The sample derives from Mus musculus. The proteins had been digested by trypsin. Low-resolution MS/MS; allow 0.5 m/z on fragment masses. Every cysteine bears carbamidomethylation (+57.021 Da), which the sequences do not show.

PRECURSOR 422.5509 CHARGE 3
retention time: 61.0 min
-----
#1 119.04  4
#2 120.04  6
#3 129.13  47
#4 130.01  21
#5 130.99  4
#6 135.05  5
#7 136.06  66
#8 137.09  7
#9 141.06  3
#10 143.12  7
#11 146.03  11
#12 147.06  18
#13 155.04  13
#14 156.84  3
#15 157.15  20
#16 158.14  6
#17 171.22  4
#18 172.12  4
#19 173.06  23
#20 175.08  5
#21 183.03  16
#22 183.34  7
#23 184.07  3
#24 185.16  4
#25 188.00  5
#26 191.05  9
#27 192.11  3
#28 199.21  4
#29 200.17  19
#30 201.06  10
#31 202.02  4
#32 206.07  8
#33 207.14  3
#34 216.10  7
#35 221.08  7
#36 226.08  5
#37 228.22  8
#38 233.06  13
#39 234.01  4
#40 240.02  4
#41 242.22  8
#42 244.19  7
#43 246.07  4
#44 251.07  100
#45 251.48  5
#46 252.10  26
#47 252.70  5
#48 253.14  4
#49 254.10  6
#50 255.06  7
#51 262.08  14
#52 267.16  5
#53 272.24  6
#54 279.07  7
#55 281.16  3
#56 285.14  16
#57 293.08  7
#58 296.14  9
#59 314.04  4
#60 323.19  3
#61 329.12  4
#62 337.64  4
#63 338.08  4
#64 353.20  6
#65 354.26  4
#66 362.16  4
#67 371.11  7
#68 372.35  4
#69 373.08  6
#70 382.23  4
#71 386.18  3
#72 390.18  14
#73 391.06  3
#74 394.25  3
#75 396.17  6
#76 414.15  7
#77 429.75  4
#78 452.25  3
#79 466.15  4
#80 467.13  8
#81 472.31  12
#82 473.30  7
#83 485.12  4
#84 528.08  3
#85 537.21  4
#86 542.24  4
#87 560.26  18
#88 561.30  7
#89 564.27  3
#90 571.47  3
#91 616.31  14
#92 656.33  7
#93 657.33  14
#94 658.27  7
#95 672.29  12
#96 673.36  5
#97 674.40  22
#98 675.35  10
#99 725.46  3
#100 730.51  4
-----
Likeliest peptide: DYEALNGLKDK
Conf.: almost certain
Formula: C55H88N14O20
Calculated monoisotopic mass: 1264.6299 Da
Mass error: +0.7 ppm
Explained intensity: 36%
Bond coverage: 5 of 10
Source protein: Chitinase-like protein 3 (Chil3, O35744)
Location: 76-86
Taxon: Mus musculus
Neutral mass: 1264.631 Da
Residues whose order the peaks leave open: D1-Y2, E3-L5, N6-L8
Annotated peaks:
y1-H2O	129.13
Y immonium	136.06
y1	147.06
a2	251.07
y2	262.08
b2	279.07
y3	390.18
y3 iso1	391.06
y5 or b10(2+)	560.26
y6-NH3	657.33
y6-NH3 iso1	658.27
y6	674.40
y6 iso1	675.35